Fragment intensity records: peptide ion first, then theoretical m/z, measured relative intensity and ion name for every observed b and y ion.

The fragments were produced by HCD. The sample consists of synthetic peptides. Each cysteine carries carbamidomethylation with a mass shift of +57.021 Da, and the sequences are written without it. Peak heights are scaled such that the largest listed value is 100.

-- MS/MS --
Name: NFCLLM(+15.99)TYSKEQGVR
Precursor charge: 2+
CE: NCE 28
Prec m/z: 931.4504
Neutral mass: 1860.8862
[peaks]
422.149 : 100 b3
459.267 : 14 y4
535.233 : 43 b4
588.310 : 14 y5
648.317 : 14 b5
800.895 : 43 y13^2
803.437 : 43 y7
966.500 : 57 y8
1067.548 : 86 y9
1214.583 : 57 y10
1327.667 : 29 y11

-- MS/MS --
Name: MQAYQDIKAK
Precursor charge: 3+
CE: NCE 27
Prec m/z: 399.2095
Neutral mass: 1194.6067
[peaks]
147.113 : 28 y1
218.150 : 51 y2
230.168 : 65 y4^2
260.106 : 71 b2
287.682 : 5 y5^2
331.143 : 35 b3
346.245 : 63 y3
351.711 : 23 y6^2
433.243 : 69 y7^2
459.329 : 49 y4
468.761 : 100 y8^2
494.207 : 12 b4
532.790 : 18 y9^2
574.356 : 95 y5
702.414 : 80 y6
737.292 : 5 b6
865.478 : 23 y7
936.515 : 5 y8

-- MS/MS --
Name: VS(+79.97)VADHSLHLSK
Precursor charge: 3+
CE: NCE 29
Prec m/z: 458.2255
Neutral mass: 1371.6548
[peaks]
147.113 : 48 y1
234.145 : 100 y2
267.074 : 14 b2
342.706 : 5 y6^2
347.229 : 43 y3
411.235 : 63 y7^2
468.749 : 25 y8^2
484.288 : 29 y4
504.267 : 90 y9^2
553.801 : 28 y10^2
597.372 : 28 y5
637.300 : 10 y11^2
684.404 : 59 y6
821.463 : 26 y7
936.490 : 23 y8
1007.527 : 18 y9

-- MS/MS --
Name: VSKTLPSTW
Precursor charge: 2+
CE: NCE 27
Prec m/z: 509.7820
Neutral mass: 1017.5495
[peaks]
187.108 : 13 b2
205.097 : 100 y1
306.145 : 64 y2
313.697 : 2 b6^2
315.203 : 7 b3
357.213 : 1 b7^2
393.177 : 6 y3
407.737 : 1 b8^2
416.250 : 10 b4
490.230 : 83 y4
529.334 : 48 b5
603.314 : 6 y5
626.387 : 6 b6
704.361 : 1 y6
713.419 : 18 b7
814.467 : 40 b8
832.456 : 22 y7
919.488 : 36 y8

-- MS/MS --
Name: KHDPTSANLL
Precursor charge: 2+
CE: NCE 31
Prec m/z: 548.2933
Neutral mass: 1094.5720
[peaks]
132.102 : 15 y1
245.186 : 20 y2
266.161 : 9 b2
369.182 : 7 b7^2
381.188 : 28 b3
426.204 : 56 b8^2
482.746 : 16 b9^2
579.289 : 6 b5
666.321 : 7 b6
737.358 : 23 b7
851.401 : 100 b8
964.485 : 18 b9

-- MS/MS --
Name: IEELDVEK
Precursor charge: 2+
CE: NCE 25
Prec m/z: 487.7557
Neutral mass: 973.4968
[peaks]
147.113 : 3 y1
243.134 : 54 b2
276.155 : 5 y2
372.177 : 7 b3
375.224 : 6 y3
490.251 : 8 y4
600.288 : 1 b5
603.335 : 15 y5
732.377 : 100 y6
861.420 : 62 y7

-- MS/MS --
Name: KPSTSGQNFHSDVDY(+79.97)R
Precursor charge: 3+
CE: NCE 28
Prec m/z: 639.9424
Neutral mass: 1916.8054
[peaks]
175.119 : 2 y1
226.155 : 13 b2
418.149 : 57 y2
474.233 : 2 b9^2
486.185 : 17 y7^2
533.176 : 6 y3
542.762 : 13 b10^2
559.719 : 2 y8^2
586.278 : 8 b11^2
616.740 : 1 y9^2
632.244 : 10 y4
643.792 : 10 b12^2
693.326 : 2 b13^2
709.280 : 10 y11^2
747.271 : 12 y5
750.839 : 50 b14^2
752.796 : 15 y12^2
800.390 : 9 b8
803.320 : 15 y13^2
834.303 : 41 y6
846.836 : 48 y14^2
895.362 : 100 y15^2
947.458 : 17 b9
971.362 : 16 y7
1118.430 : 4 y8

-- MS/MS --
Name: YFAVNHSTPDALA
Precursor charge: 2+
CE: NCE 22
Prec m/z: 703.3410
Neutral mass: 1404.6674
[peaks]
203.139 : 34 y2
274.176 : 6 y3
311.139 : 18 b2
382.176 : 8 b3
486.256 : 31 y5
566.757 : 14 b10^2
602.275 : 100 b11^2
658.817 : 74 b12^2
920.426 : 39 b8
925.437 : 9 y9
1024.506 : 4 y10
1095.543 : 19 y11
1132.506 : 8 b10
1203.543 : 72 b11